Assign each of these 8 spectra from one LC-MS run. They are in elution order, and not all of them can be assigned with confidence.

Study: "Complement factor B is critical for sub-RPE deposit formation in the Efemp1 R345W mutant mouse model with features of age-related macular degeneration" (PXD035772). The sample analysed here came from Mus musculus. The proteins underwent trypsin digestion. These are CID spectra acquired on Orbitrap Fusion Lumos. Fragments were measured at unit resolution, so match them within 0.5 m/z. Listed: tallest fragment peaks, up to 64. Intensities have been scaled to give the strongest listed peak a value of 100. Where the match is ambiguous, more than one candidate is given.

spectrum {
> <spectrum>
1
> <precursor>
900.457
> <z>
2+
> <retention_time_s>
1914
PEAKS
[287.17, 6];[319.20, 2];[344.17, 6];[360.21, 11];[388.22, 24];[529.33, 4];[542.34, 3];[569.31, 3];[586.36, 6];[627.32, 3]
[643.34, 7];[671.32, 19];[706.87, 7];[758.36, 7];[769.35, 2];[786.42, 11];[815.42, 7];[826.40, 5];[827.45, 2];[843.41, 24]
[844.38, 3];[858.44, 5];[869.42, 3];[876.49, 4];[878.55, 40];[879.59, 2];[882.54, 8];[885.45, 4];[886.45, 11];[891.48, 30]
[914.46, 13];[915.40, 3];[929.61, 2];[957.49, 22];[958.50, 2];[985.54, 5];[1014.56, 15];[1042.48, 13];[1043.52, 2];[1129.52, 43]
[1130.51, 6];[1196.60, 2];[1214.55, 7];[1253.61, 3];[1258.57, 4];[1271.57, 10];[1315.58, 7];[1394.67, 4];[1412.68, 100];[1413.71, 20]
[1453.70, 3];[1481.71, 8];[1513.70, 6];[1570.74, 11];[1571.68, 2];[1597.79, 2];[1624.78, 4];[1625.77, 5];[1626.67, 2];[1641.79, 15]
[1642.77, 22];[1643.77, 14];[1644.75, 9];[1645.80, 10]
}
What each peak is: 319.20 [y3], 529.33 [y5], 586.36 [y6], 786.42 [y8], 843.41 [y9], 914.46 [y10], 985.54 [y11], 1042.48 [y12], 1129.52 [y13], 1258.57 [y14], 1315.58 [y15], 1412.68 [y16], 706.87 [y16++], 1513.70 [y17], 287.17 [b1], 388.22 [b2], 542.34 [b4], 671.32 [b5], 758.36 [b6], 815.42 [b7], 886.45 [b8], 957.49 [b9], 1014.56 [b10], 1214.55 [b12], 1271.57 [b13], 1481.71 [b15], 1625.77 [b17], 569.31 [y6-NH3], 769.35 [y8-NH3], 826.40 [y9-NH3], 1394.67 [y16-H2O], 869.42 [b8-NH3], 1196.60 [b12-H2O], 1253.61 [b13-H2O], 360.21 [a2], 643.34 [a5], 858.44 [a8], 1453.70 [a15], 1597.79 [a17], 891.48 [parent-H2O++], 827.45 [y9-NH3 iso1], 844.38 [y9 iso1], 915.40 [y10 iso1], 958.50 [b9 iso1], 1043.52 [y12 iso1], 1130.51 [y13 iso1], 1413.71 [y16 iso1], 1626.67 [b17 iso1]
Candidates:
1) (tmt)-GTPGESGAAGP(ox)SGPIGSR | 0.75

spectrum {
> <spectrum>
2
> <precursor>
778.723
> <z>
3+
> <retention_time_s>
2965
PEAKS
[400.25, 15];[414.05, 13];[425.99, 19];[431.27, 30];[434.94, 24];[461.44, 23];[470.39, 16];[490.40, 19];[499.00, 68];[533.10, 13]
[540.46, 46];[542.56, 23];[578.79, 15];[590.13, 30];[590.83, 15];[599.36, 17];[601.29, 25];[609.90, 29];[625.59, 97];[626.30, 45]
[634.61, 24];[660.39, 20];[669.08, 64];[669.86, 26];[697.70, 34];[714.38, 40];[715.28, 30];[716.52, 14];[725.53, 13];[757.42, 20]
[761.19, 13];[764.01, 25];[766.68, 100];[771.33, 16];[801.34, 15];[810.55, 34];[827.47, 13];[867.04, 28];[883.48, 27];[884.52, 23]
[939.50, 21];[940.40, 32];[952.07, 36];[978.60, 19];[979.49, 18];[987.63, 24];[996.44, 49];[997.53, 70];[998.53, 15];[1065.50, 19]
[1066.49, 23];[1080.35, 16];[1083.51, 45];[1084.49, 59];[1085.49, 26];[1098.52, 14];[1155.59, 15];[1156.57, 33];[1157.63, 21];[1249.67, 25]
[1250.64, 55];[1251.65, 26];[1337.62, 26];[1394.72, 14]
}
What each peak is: 431.27 [y4], 601.29 [y6], 883.48 [y9], 626.30 [y13++], 599.36 [b5], 714.38 [b6], 771.33 [b7], 939.50 [b9], 1083.51 [b11], 590.83 [b12++], 1065.50 [b11-H2O], 499.00 [y10++ or b10++], 996.44 [y10 or b10]
Candidates:
1) (tmt)-GSPGADGPAGSPGTP(ox)GPQGIAGQR | 0.40

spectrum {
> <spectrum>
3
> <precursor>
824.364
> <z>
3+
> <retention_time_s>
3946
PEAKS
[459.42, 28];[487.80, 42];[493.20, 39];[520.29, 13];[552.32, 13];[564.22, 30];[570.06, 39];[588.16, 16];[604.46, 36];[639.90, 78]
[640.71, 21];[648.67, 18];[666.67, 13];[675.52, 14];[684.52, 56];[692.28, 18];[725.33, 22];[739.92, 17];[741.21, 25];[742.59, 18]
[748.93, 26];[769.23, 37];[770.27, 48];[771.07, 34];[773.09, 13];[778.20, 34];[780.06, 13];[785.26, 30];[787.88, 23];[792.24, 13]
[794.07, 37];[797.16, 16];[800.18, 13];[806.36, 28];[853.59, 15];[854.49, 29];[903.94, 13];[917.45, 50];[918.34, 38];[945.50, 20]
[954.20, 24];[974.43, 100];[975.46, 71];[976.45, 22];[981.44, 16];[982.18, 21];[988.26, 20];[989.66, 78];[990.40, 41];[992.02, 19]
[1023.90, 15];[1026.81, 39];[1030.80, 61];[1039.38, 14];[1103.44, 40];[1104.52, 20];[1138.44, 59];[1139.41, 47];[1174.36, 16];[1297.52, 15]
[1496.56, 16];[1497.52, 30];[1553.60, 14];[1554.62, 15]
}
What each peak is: 493.20 [y4], 564.22 [y5], 692.28 [y6], 917.45 [y8], 459.42 [y8++], 974.43 [y9], 487.80 [y9++], 1103.44 [y10], 552.32 [y10++], 1174.36 [y11], 588.16 [y11++], 666.67 [y13++], 770.27 [b4], 520.29 [b7++], 1138.44 [b8], 648.67 [b10++], 684.52 [b11++], 1496.56 [b12], 748.93 [b12++], 1553.60 [b13], 954.20 [b16++], 989.66 [b17++], 639.90 [b10-H2O++], 739.92 [b12-H2O++], 1039.38 [b7 or y20++], 975.46 [y9 iso1], 1104.52 [y10 iso1], 1139.41 [b8 iso1], 1554.62 [b13 iso1]
Candidates:
1) (tmt)-YGC(cam)C(cam)PDGVSAAEGPQQAGC(cam)TR via the M+1 peak | 0.99

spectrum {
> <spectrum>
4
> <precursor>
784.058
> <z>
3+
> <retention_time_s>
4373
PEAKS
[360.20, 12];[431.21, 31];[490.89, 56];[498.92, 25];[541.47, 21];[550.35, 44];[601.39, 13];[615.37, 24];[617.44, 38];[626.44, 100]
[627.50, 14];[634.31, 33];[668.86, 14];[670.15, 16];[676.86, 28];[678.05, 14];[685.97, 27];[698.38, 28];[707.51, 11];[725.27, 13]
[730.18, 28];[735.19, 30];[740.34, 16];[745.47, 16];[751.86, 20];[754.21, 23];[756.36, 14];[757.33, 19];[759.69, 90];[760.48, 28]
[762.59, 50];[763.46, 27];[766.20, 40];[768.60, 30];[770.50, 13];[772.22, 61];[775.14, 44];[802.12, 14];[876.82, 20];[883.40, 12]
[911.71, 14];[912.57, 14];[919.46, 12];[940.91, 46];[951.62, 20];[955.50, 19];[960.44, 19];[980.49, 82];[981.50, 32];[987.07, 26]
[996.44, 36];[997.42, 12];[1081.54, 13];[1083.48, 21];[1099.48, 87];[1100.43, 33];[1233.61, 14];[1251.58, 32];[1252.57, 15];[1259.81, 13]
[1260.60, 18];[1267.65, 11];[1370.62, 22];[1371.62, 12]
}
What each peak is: 360.20 [y3], 431.21 [y4], 601.39 [y6], 883.40 [y9], 980.49 [y10], 490.89 [y10++], 1081.54 [y11], 1251.58 [y13], 626.44 [y13++], 670.15 [y14++], 698.38 [y15++], 615.37 [b5], 730.18 [b6], 955.50 [b9], 1099.48 [b11], 550.35 [b11++], 1370.62 [b14], 685.97 [b14++], 762.59 [b16++], 960.44 [b20++], 996.44 [b21++], 1233.61 [y13-H2O], 676.86 [b14-H2O++], 951.62 [b20-H2O++], 987.07 [b21-H2O++], 981.50 [y10 iso1], 1100.43 [b11 iso1], 1252.57 [y13 iso1], 1371.62 [b14 iso1]
Candidates:
1) (tmt)-GSP(ox)GADGPAGSP(ox)GTPGPQGIAGQR | 0.70

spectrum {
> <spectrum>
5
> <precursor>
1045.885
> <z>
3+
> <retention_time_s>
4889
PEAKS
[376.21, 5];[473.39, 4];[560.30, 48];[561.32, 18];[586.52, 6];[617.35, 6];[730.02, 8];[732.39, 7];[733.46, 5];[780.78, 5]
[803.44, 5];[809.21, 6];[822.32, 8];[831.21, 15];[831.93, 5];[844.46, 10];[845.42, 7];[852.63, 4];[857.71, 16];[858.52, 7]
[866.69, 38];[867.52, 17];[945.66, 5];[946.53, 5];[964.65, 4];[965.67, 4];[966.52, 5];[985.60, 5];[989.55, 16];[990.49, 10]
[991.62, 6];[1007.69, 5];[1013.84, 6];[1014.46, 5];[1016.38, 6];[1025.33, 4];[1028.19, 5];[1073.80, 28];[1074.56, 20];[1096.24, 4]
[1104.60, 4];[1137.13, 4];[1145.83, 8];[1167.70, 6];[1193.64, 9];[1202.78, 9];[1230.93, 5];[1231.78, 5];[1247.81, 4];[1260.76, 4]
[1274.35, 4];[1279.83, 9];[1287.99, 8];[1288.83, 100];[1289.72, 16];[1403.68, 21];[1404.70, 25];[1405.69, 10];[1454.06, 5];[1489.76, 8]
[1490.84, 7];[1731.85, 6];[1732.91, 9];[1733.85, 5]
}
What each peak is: 376.21 [y1], 560.30 [y3], 732.39 [y5], 989.55 [y8], 1104.60 [y9], 1403.68 [y12], 1274.35 [y21++], 473.39 [b4++], 586.52 [b6++], 831.21 [b11++], 1731.85 [b12], 866.69 [b12++], 965.67 [b14++], 1073.80 [b16++], 1145.83 [b18++], 1230.93 [b20++], 857.71 [b12-H2O++], 561.32 [y3 iso1], 990.49 [y8 iso1]
Candidates:
1) (tmt)-TQEK(tmt)PEGTETTAPTTN(deam)GSLGDPSK(tmt) via the M+1 peak | 0.90

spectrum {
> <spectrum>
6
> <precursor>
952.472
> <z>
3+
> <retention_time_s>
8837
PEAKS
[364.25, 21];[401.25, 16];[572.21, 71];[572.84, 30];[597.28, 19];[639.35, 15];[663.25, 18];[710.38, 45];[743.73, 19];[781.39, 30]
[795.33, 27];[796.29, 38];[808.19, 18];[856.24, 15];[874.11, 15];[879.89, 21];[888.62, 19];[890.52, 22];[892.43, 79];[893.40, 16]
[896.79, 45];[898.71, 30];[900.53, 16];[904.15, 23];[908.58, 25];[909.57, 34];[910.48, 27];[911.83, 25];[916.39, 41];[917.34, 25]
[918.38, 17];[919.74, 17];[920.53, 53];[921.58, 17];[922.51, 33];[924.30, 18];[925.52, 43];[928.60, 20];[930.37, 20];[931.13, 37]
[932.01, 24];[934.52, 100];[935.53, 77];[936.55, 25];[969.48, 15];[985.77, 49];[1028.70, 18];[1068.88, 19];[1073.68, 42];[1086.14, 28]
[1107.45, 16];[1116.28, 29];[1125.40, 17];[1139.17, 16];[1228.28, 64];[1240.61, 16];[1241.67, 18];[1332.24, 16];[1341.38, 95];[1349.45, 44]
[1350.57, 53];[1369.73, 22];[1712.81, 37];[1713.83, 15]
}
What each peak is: 364.25 [y6++], 572.21 [y10++], 743.73 [y13++], 808.19 [y14++], 1073.68 [y18++], 1228.28 [y21++], 401.25 [b2], 597.28 [b4], 710.38 [b5], 781.39 [b6], 909.57 [b7], 1240.61 [b9], 1369.73 [b10], 1712.81 [b13], 892.43 [b14++], 1341.38 [b22++], 639.35 [y5-NH3], 1332.24 [b22-H2O++], 1713.83 [b13 iso1]
Candidates:
1) (tmt)-GNPVIAQW(ox)EEVEDASEEAPLRDR | 0.70

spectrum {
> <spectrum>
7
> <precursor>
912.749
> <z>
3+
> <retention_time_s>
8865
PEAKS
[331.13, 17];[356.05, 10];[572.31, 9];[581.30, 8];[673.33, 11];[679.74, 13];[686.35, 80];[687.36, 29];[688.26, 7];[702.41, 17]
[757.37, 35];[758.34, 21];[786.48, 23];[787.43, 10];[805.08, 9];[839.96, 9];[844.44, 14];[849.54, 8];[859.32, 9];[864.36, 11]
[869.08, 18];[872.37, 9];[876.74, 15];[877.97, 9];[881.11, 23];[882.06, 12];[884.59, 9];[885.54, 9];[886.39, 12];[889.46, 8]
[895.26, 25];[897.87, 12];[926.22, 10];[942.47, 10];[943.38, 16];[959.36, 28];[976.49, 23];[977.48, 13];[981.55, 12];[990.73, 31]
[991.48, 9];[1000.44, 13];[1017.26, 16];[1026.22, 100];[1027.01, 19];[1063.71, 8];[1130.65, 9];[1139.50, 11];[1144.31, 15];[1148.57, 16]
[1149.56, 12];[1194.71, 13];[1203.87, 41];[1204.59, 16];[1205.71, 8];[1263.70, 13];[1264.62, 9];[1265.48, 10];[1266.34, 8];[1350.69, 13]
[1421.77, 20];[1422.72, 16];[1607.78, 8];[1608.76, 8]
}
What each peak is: 331.13 [y3], 686.35 [y6], 757.37 [y7], 886.39 [y8], 943.38 [y9], 1000.44 [y10], 572.31 [b3], 673.33 [b4], 786.48 [b5], 976.49 [b6], 1148.57 [b8], 1263.70 [b9], 1350.69 [b10], 1421.77 [b11], 1607.78 [b13], 869.08 [b14++], 926.22 [b16++], 990.73 [b17++], 1026.22 [b18++], 1203.87 [b21++], 981.55 [b17-H2O++], 1194.71 [b21-H2O++], 687.36 [y6 iso1], 758.34 [y7 iso1], 787.43 [b5 iso1], 977.48 [b6 iso1], 1149.56 [b8 iso1], 1264.62 [b9 iso1], 1422.72 [b11 iso1], 1608.76 [b13 iso1]
Candidates:
1) (tmt)-DNLTLW(kyn)TADSAGEEGGEAPEEPQS | 0.90

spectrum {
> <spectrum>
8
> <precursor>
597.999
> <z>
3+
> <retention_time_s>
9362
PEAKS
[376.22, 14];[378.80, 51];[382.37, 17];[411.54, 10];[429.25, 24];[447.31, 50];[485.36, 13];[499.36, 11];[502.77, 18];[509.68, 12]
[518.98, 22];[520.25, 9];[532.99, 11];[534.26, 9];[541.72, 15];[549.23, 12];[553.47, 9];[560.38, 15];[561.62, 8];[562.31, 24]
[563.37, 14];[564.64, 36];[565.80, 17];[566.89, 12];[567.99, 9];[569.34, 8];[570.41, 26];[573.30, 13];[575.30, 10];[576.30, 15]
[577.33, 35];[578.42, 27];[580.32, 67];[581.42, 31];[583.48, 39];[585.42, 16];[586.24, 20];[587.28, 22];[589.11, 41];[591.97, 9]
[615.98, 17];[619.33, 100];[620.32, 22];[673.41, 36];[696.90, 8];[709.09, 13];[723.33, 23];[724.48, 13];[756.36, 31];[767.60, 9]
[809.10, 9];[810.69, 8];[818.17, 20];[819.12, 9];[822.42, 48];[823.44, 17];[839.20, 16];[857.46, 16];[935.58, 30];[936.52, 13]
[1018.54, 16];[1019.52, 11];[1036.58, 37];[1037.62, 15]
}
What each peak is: 376.22 [y1], 447.31 [y2], 562.31 [y3], 619.33 [y4], 756.36 [y5], 378.80 [y5++], 857.46 [y6], 560.38 [b3], 723.33 [b4], 822.42 [b5], 935.58 [b6], 1036.58 [b7], 518.98 [b7++], 587.28 [b8++], 615.98 [b9++], 673.41 [b10++], 709.09 [b11++], 1018.54 [b7-H2O], 620.32 [y4 iso1], 724.48 [b4 iso1], 823.44 [b5 iso1], 936.52 [b6 iso1], 1019.52 [b7-H2O iso1], 1037.62 [b7 iso1]
Candidates:
1) (tmt)-NICYVITHGDAK(tmt) | 0.99